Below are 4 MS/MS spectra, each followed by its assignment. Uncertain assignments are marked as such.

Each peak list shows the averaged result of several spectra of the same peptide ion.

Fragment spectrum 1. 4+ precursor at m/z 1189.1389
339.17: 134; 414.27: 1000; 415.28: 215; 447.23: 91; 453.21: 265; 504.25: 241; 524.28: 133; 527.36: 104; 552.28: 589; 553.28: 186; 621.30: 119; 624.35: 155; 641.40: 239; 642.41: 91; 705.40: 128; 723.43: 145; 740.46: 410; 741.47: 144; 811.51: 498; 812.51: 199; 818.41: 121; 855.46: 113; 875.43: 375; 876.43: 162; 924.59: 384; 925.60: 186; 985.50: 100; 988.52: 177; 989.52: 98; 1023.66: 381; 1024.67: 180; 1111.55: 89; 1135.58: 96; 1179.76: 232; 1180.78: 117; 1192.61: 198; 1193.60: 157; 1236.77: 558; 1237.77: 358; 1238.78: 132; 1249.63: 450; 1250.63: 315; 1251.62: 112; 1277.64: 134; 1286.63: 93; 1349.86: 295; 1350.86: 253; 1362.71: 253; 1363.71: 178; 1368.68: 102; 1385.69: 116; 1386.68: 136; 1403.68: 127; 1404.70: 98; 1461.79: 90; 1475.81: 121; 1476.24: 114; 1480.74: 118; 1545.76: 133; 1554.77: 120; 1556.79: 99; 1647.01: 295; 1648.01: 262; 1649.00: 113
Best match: QIIAN[Deamidated]TVDFGASDAPLSDEKLAQEGLFQFPTVIGGVVLAVNIPGLK [90%]
Calculated mass: 4752.5266 Da
Intensity explained: 53%
Bond coverage: 13 of 45
Taxon: Escherichia coli
Fragment annotation:
339.17: 134 (?); 414.27: 1000 (y4); 415.28: 215 (y4 13C); 447.23: 91 (?); 453.21: 265 (?); 504.25: 241 (?); 524.28: 133 (b5-NH3); 527.36: 104 (y5); 552.28: 589 (?); 553.28: 186 (?); 621.30: 119 (?); 624.35: 155 (b6-H2O or y6-NH3); 641.40: 239 (y6); 642.41: 91 (?); 705.40: 128 (?); 723.43: 145 (b7-H2O or y7-NH3); 740.46: 410 (y7); 741.47: 144 (?); 811.51: 498 (y8); 812.51: 199 (y8 13C); 818.41: 121 (?); 855.46: 113 (?); 875.43: 375 (?); 876.43: 162 (?); 924.59: 384 (y9); 925.60: 186 (y9 13C); 985.50: 100 (b9-H2O); 988.52: 177 (?); 989.52: 98 (?); 1023.66: 381 (y10); 1024.67: 180 (y10 13C); 1111.55: 89 (?); 1135.58: 96 (?); 1179.76: 232 (y12); 1180.78: 117 (y12 13C); 1192.61: 198 (?); 1193.60: 157 (?); 1236.77: 558 (y13); 1237.77: 358 (y13 13C); 1238.78: 132 (?); 1249.63: 450 (?); 1250.63: 315 (?); 1251.62: 112 (?); 1277.64: 134 (b25-H2O^2); 1286.63: 93 (b25^2); 1349.86: 295 (y14); 1350.86: 253 (y14 13C); 1362.71: 253 (?); 1363.71: 178 (?); 1368.68: 102 (?); 1385.69: 116 (?); 1386.68: 136 (b14-H2O); 1403.68: 127 (?); 1404.70: 98 (?); 1461.79: 90 (?); 1475.81: 121 (?); 1476.24: 114 (?); 1480.74: 118 (b28^2); 1545.76: 133 (?); 1554.77: 120 (?); 1556.79: 99 (?); 1647.01: 295 (y17); 1648.01: 262 (y17 13C); 1649.00: 113 (?)

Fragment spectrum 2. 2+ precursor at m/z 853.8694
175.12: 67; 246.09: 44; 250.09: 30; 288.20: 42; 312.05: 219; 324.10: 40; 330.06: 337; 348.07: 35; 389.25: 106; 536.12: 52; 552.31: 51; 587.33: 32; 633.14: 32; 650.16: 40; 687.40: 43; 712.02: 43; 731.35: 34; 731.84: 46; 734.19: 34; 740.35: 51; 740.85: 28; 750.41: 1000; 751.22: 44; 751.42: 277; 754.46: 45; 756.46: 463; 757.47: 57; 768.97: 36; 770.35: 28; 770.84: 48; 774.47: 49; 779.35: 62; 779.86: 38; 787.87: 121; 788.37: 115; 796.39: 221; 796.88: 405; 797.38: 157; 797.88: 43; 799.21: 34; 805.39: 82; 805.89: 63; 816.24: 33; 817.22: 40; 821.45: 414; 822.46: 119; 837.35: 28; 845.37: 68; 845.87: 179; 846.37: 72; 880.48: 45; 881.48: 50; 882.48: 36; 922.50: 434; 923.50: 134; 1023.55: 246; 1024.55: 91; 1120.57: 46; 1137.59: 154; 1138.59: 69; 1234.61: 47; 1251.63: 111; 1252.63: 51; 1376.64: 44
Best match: QMGN[Deamidated]SEVGH[Phospho]VNLGAGR [55%]; QMGNSEVGH[Phospho]VN[Deamidated]LGAGR [5%]
Fragment annotation (first sequence):
175.12: 67 (y1); 246.09: 44 (?); 250.09: 30 (?); 288.20: 42 (?); 312.05: 219 (?); 324.10: 40 (?); 330.06: 337 (?); 348.07: 35 (?); 389.25: 106 (?); 536.12: 52 (?); 552.31: 51 (?); 587.33: 32 (y6); 633.14: 32 (?); 650.16: 40 (?); 687.40: 43 (?); 712.02: 43 (?); 731.35: 34 (?); 731.84: 46 (?); 734.19: 34 (?); 740.35: 51 (?); 740.85: 28 (?); 750.41: 1000 (?); 751.22: 44 (?); 751.42: 277 (?); 754.46: 45 (?); 756.46: 463 (?); 757.47: 57 (?); 768.97: 36 (?); 770.35: 28 (?); 770.84: 48 (?); 774.47: 49 (?); 779.35: 62 (?); 779.86: 38 (?); 787.87: 121 (?); 788.37: 115 (?); 796.39: 221 (?); 796.88: 405 (?); 797.38: 157 (?); 797.88: 43 (?); 799.21: 34 (?); 805.39: 82 (?); 805.89: 63 (?); 816.24: 33 (?); 817.22: 40 (?); 821.45: 414 (?); 822.46: 119 (?); 837.35: 28 (?); 845.37: 68 (?); 845.87: 179 (?); 846.37: 72 (?); 880.48: 45 (?); 881.48: 50 (?); 882.48: 36 (?); 922.50: 434 (?); 923.50: 134 (?); 1023.55: 246 (?); 1024.55: 91 (?); 1120.57: 46 (b10); 1137.59: 154 (?); 1138.59: 69 (?); 1234.61: 47 (b11); 1251.63: 111 (?); 1252.63: 51 (?); 1376.64: 44 (a13)

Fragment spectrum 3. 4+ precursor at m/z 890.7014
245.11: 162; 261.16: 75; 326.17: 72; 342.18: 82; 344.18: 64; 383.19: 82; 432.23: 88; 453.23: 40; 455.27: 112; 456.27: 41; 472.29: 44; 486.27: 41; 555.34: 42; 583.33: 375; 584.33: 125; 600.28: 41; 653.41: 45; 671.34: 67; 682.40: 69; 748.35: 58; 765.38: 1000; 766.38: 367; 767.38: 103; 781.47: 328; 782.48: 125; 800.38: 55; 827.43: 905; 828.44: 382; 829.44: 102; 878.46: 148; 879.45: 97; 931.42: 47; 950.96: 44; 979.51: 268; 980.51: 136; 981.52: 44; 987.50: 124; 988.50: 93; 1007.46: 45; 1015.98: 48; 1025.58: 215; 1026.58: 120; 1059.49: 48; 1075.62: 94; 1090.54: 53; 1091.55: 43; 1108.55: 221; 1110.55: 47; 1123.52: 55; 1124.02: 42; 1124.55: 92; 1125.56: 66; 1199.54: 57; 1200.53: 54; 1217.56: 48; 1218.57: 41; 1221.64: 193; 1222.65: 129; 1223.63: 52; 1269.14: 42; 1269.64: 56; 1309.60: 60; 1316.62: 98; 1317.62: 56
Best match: QEAAPAAAPAPAAGVKEVN[Deamidated]VPDIGGDEVEVTEVMVK [60%]
Fragment annotation:
245.11: 162 (?); 261.16: 75 (?); 326.17: 72 (?); 342.18: 82 (?); 344.18: 64 (?); 383.19: 82 (b4-NH3); 432.23: 88 (?); 453.23: 40 (?); 455.27: 112 (?); 456.27: 41 (?); 472.29: 44 (?); 486.27: 41 (?); 555.34: 42 (?); 583.33: 375 (?); 584.33: 125 (?); 600.28: 41 (?); 653.41: 45 (?); 671.34: 67 (?); 682.40: 69 (a8); 748.35: 58 (?); 765.38: 1000 (?); 766.38: 367 (?); 767.38: 103 (?); 781.47: 328 (?); 782.48: 125 (?); 800.38: 55 (?); 827.43: 905 (?); 828.44: 382 (?); 829.44: 102 (?); 878.46: 148 (b10); 879.45: 97 (b10 13C); 931.42: 47 (?); 950.96: 44 (?); 979.51: 268 (?); 980.51: 136 (?); 981.52: 44 (?); 987.50: 124 (?); 988.50: 93 (?); 1007.46: 45 (?); 1015.98: 48 (?); 1025.58: 215 (?); 1026.58: 120 (?); 1059.49: 48 (?); 1075.62: 94 (?); 1090.54: 53 (?); 1091.55: 43 (?); 1108.55: 221 (?); 1110.55: 47 (?); 1123.52: 55 (?); 1124.02: 42 (?); 1124.55: 92 (?); 1125.56: 66 (?); 1199.54: 57 (b26^2); 1200.53: 54 (?); 1217.56: 48 (?); 1218.57: 41 (?); 1221.64: 193 (?); 1222.65: 129 (?); 1223.63: 52 (?); 1269.14: 42 (?); 1269.64: 56 (?); 1309.60: 60 (?); 1316.62: 98 (y12-H2O); 1317.62: 56 (?)

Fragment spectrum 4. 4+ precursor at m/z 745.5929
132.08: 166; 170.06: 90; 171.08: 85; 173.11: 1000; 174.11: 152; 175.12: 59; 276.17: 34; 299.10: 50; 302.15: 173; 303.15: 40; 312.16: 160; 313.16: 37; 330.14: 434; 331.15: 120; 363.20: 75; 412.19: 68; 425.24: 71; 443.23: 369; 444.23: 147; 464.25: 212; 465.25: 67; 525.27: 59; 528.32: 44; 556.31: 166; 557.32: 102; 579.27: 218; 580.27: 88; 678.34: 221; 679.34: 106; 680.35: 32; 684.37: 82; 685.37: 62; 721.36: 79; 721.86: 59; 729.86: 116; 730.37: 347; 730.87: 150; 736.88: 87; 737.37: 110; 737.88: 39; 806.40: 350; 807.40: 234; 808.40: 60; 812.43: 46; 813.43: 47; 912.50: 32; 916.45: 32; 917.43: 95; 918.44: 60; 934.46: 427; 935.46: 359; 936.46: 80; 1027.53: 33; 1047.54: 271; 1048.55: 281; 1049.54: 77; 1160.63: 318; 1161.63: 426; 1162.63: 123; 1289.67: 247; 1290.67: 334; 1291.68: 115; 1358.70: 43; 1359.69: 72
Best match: Q[Gln->pyro-Glu]ILKNPDDPDM[Oxidation]VDVFM[Oxidation]DHLDIDHNK [90%]
Calculated mass: 2978.3426 Da
Intensity explained: 3%
Bond coverage: 1 of 24
Fragment annotation:
132.08: 166 (?); 170.06: 90 (?); 171.08: 85 (?); 173.11: 1000 (?); 174.11: 152 (?); 175.12: 59 (?); 276.17: 34 (?); 299.10: 50 (?); 302.15: 173 (?); 303.15: 40 (?); 312.16: 160 (?); 313.16: 37 (?); 330.14: 434 (?); 331.15: 120 (?); 363.20: 75 (?); 412.19: 68 (?); 425.24: 71 (?); 443.23: 369 (?); 444.23: 147 (?); 464.25: 212 (?); 465.25: 67 (?); 525.27: 59 (?); 528.32: 44 (?); 556.31: 166 (?); 557.32: 102 (?); 579.27: 218 (?); 580.27: 88 (?); 678.34: 221 (?); 679.34: 106 (?); 680.35: 32 (?); 684.37: 82 (?); 685.37: 62 (?); 721.36: 79 (?); 721.86: 59 (?); 729.86: 116 (?); 730.37: 347 (y18^3); 730.87: 150 (?); 736.88: 87 (?); 737.37: 110 (?); 737.88: 39 (?); 806.40: 350 (?); 807.40: 234 (?); 808.40: 60 (?); 812.43: 46 (?); 813.43: 47 (?); 912.50: 32 (?); 916.45: 32 (?); 917.43: 95 (?); 918.44: 60 (?); 934.46: 427 (?); 935.46: 359 (?); 936.46: 80 (?); 1027.53: 33 (?); 1047.54: 271 (?); 1048.55: 281 (?); 1049.54: 77 (?); 1160.63: 318 (?); 1161.63: 426 (?); 1162.63: 123 (?); 1289.67: 247 (?); 1290.67: 334 (?); 1291.68: 115 (?); 1358.70: 43 (?); 1359.69: 72 (?)

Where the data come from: Sampled organism(s): Escherichia coli. Peptides were fragmented with HCD. Low-resolution MS/MS; allow 0.5 m/z on fragment masses.